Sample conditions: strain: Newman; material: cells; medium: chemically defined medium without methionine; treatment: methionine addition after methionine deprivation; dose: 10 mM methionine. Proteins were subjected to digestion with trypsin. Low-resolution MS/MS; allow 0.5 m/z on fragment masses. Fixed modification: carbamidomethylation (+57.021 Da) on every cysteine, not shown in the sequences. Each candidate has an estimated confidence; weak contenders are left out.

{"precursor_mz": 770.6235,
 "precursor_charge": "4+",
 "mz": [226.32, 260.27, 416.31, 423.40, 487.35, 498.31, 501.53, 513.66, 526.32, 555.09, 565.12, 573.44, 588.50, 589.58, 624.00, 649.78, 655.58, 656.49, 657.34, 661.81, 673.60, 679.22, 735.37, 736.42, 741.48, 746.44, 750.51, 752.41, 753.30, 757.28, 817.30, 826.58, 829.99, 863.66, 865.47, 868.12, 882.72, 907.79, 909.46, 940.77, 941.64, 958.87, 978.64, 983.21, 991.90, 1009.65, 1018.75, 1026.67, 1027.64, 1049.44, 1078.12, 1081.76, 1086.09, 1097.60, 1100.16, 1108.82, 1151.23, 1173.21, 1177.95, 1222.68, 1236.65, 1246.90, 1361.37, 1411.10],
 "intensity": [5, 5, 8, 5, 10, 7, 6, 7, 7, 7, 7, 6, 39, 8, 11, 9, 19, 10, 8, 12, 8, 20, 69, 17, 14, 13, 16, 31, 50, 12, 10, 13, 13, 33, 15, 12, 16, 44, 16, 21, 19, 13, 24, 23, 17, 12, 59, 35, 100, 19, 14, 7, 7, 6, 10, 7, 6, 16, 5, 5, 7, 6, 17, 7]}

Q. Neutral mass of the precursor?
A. Applying (m/z − 1.00728) × 4 yields 3078.465 Da.

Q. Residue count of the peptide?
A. A total of 28 residues.

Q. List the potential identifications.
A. GKENAFFDPNTEMGLTETAYQFTAGVLK
Chance of being right: 0.99

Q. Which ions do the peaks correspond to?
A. [(260.27, "y(2)"), (416.31, "y(4)"), (487.35, "y(5)"), (588.50, "y(6)"), (735.37, "y(7)"), (863.66, "y(8)"), (1026.67, "y(9)"), (1097.60, "y(10)"), (865.47, "y(16)^2+"), (1086.09, "y(20)^2+"), (909.46, "b(8)"), (741.48, "b(13)^2+"), (826.58, "b(15)^2+"), (991.90, "b(18)^2+"), (1027.64, "b(19)^2+"), (1173.21, "b(21)^2+"), (1246.90, "b(22)^2+"), (1361.37, "b(25)^2+"), (1009.65, "y(9)-NH3"), (868.12, "b(16)-H2O^2+"), (983.21, "b(18)-H2O^2+"), (1018.75, "b(19)-H2O^2+"), (1100.16, "b(20)-H2O^2+"), (589.58, "y(6) iso1"), (736.42, "y(7) iso1")]